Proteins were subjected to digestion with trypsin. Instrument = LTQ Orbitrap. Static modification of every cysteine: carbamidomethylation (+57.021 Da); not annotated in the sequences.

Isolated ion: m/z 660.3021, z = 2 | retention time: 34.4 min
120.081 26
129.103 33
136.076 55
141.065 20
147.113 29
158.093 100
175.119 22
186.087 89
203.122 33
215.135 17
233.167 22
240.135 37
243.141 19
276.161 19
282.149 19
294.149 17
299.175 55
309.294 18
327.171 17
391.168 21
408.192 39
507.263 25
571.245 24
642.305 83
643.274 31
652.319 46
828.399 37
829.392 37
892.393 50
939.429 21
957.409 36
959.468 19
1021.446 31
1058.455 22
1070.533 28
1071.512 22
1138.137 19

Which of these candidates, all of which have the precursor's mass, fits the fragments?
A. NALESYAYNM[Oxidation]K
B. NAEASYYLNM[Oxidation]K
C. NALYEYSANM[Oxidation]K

Option A.

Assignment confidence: very high, 99%
Labelled peaks:
y1	147.113
y2	294.149
y3	408.192
y4	571.245
y7	892.393
y8	1021.446
b2	186.087
b3	299.175
y1-H2O	129.103
y3-NH3	391.168
b3-NH3	282.149
a2	158.093
imm(Y)	136.076